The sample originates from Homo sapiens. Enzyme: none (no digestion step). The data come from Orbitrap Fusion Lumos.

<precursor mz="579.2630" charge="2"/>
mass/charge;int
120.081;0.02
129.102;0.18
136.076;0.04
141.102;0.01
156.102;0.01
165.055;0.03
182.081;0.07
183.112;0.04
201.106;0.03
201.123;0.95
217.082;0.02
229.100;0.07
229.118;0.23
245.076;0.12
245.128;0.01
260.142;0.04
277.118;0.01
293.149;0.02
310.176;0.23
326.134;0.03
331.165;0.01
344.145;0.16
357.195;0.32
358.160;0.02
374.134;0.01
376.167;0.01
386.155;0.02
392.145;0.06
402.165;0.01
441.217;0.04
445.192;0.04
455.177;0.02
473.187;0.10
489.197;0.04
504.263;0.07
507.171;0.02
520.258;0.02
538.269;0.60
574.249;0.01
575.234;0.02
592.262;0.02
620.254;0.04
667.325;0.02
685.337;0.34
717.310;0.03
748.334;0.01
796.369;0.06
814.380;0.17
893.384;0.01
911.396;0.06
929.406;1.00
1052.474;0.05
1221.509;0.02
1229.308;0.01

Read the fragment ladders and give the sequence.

Precursor (2+) at m/z 579.2630: neutral mass 1156.511 Da.

y ions: C-terminus first, starting mass water plus a proton (19.018):
y1 182.081: +163.063 = Y
y2 310.176: +128.095 = K
y3 441.217: +131.041 = M
y4 538.269: +97.052 = P
y5 685.337: +147.068 = F
y6 814.380: +129.043 = E
y7 929.406: +115.026 = D
MH+ minus the last y ion: 228.11 = a gap that fits D + L/I, or E + V, or M + P (order open)

b ions in order from the N-terminus, measured from a proton (1.007):
b2 229.118: +228.111 = a gap that fits D + L/I, or E + V, or M + P (order open)
b3 344.145: +115.027 = D
b4 473.187: +129.042 = E
b5 620.254: +147.067 = F
b6 717.310: +97.056 = P
What is left from the last b ion to MH+ less water: 422.20 = an unassigned stretch

These singly charged ions give only part of the sequence: <gap 228.111>DEFPMKY.

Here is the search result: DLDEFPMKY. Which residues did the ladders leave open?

228.111 = DL (calculated 228.111)
Total: 1156.511 Da calculated, 1156.511 Da from the precursor.

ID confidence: very high, 99%
Fragment matches:
m/z 120.081: imm F
m/z 136.076: imm Y
m/z 182.081: y1
m/z 201.106: internal PM-CO
m/z 201.123: a2
m/z 217.082: internal DE-CO
m/z 229.100: internal PM
m/z 229.118: b2
m/z 245.076: internal DE
m/z 245.128: internal FP
m/z 260.142: internal MK
m/z 277.118: internal EF
m/z 293.149: y2-NH3
m/z 310.176: y2
m/z 326.134: b3-H2O
m/z 344.145: b3
m/z 357.195: internal PMK
m/z 358.160: internal LDE
m/z 374.134: internal DEF-H2O
m/z 376.167: internal FPM
m/z 392.145: internal DEF
m/z 441.217: y3
m/z 445.192: a4
m/z 455.177: b4-H2O
m/z 473.187: b4
m/z 489.197: internal DEFP
m/z 504.263: internal FPMK
m/z 520.258: y4-H2O
m/z 538.269: y4
m/z 592.262: a5
m/z 620.254: b5
m/z 685.337: y5
m/z 717.310: b6
m/z 796.369: y6-H2O
m/z 814.380: y6
m/z 911.396: y7-H2O
m/z 929.406: y7